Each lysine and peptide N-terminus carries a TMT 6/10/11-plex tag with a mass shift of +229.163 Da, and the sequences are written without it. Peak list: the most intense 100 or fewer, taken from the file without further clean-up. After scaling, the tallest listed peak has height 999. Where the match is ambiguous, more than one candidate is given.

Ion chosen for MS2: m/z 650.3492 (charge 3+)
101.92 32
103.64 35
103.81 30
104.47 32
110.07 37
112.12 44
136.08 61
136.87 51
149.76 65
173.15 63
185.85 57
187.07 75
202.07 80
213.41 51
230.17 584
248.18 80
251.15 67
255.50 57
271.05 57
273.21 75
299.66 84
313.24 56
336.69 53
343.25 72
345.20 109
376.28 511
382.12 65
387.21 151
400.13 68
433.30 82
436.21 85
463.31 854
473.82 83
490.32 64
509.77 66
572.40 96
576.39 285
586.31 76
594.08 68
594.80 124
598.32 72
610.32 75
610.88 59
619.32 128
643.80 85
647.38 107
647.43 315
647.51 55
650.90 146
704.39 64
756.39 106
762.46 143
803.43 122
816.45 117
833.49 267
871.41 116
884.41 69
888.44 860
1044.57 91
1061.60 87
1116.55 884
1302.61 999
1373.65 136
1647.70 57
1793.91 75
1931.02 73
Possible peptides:
* DRNGTDLDADALSK, 0.99
PTMs: only the fixed ones | Formula: C75[13C]8H139N21[15N]2O30 | Calculated mass: 1948.0267 Da | Error: -0.5 ppm | Cleavages seen: 11 of 13 | Taxon: Canis lupus | Neutral mass: 1948.026 Da | Order taken from the database: N3-G4, L7-D8
Matched peaks: int(DA) 187.07, tag ion 230.17, b2++ 251.15, b3-NH3++ 299.66, b4++ 336.69, b1 345.20, y1 376.28, b5++ 387.21, b6-NH3++ 436.21, y2 463.31, y3 576.39, b3-NH3 598.32, y4 647.43, b5-NH3 756.39, y5 762.46, y6 833.49, b6-NH3 871.41, b6 888.44, y8 1061.60, b8 1116.55, b10 1302.61, b11 1373.65

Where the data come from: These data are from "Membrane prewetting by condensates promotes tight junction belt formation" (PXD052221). The sample was prepared from Canis lupus familiaris. Experimental condition: strain: MDCK-II. Protease: trypsin. The instrument used was Orbitrap Fusion Lumos.